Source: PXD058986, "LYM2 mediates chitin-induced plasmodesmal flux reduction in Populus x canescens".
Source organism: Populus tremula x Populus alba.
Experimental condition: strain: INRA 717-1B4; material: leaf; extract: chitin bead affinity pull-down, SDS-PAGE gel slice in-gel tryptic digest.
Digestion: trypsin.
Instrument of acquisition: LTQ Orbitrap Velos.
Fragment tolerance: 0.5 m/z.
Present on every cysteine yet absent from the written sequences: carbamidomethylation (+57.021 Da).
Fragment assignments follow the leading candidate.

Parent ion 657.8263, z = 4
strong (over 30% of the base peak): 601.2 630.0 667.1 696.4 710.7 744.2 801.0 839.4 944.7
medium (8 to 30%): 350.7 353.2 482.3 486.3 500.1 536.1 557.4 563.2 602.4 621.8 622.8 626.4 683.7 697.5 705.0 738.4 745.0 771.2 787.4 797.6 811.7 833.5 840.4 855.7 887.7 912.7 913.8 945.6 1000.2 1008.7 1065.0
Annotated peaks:
* 563.2 = y5
* 350.7 = y6++ +H
* 787.4 = y7 +S
* 887.7 = y15++
* 944.7 = y16++ +N
* 630.0 = y16+++
* 1008.7 = y17++ +Q
* 1065.0 = y18++ +I
* 710.7 = y18+++
* 744.2 = y19+++ +T
* 801.0 = y21+++ +GL
* 839.4 = y22+++ +N[Deamidated]
* 500.1 = b5
* 482.3 = b5-H2O
Rank 1: IN[Deamidated]GLTIQNSQQM[Oxidation]HFVISHSDSVR
Match confidence: 80%
Precursor neutral mass: 2627.276 Da